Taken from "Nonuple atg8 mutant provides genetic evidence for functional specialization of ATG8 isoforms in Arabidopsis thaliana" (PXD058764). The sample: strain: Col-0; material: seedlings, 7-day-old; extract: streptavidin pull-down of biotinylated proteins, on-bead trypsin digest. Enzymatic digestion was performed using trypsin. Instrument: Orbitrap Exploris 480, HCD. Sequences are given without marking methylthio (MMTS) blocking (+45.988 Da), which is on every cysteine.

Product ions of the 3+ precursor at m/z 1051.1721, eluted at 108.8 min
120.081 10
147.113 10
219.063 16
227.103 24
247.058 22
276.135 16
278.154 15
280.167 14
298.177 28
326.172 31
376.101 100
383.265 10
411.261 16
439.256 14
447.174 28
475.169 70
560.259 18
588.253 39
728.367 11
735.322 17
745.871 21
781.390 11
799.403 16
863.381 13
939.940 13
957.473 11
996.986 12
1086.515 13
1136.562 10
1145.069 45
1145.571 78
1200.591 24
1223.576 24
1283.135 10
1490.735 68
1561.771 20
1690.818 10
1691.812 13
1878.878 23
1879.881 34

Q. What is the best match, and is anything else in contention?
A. CPEVLFQPSLIGMEAPGIHETTYNSIMK (confident, 99%)

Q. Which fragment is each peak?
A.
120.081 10 Imm-F
147.113 10 y(1)
219.063 16 a(2)
227.103 24 int PE
247.058 22 b(2)
276.135 16 int FQ
278.154 15 y(2)
280.167 14 int PSL-H2O
298.177 28 int PSL
326.172 31 int PEV
376.101 100 b(3)
383.265 10 unassigned
411.261 16 int PSLI
439.256 14 int PEVL
447.174 28 a(4)
475.169 70 b(4)
560.259 18 a(5)
588.253 39 b(5)
728.367 11 unassigned
735.322 17 b(6)
745.871 21 y(13)^2+
781.390 11 y(14)^2+
799.403 16 unassigned
863.381 13 b(7)
939.940 13 y(17)^2+
957.473 11 y(8)
996.986 12 unassigned
1086.515 13 y(9)
1136.562 10 y(21)-NH3^2+
1145.069 45 y(21)^2+
1145.571 78 y(21)^2+ 13C
1200.591 24 y(22)-NH3^2+
1223.576 24 y(10)
1283.135 10 unassigned
1490.735 68 y(13)
1561.771 20 y(14)
1690.818 10 y(15)
1691.812 13 y(15) 13C
1878.878 23 y(17)
1879.881 34 y(17) 13C

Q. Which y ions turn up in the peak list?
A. y1, y2, y8, y9, y10, y13, y14, y15, y17 and y21.

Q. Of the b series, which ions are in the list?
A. b2, b3, b4, b5, b6 and b7.

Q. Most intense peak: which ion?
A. You are looking at b(3) at m/z 376.101, which corresponds to the first 3 residues (CPE), charge 1+.